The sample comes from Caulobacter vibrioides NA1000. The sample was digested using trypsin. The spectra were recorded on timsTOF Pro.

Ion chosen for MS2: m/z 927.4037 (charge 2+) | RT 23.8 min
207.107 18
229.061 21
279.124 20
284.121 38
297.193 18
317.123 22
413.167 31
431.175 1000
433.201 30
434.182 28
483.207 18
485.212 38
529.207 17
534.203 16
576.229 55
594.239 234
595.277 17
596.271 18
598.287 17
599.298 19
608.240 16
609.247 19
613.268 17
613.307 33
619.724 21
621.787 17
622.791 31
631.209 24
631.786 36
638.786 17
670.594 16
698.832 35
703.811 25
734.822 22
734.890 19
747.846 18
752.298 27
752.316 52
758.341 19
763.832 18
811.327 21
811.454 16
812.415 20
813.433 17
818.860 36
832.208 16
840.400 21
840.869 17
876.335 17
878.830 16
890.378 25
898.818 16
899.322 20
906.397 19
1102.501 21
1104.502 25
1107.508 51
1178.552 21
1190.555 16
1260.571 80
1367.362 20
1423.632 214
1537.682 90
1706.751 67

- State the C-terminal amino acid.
  The residue is glutamate (E).

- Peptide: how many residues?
  17 residues in total.

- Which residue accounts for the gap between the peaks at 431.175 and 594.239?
  Measured gap 163.064 versus residue mass 163.063: a match to tyrosine (Y).

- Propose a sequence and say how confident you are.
  MNAPAKPNDYSAYPDAE - firm, 99%

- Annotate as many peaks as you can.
  431.175 (y4), 594.239 (y5), 1423.632 (b13), 1537.682 (y14), 1260.571 (b12), 1706.751 (b16), 576.229 (y5-H2O), 752.316 (y7), 485.212 (b5), 613.307 (b6), 413.167 (y4-H2O), 703.811 (b13-NH3^2+), 317.123 (b3), 1102.501 (b10), 229.061 (b2-NH3), 297.193 (int(PAK)), 621.787 (b12-H2O^2+), 595.277 (b11^2+)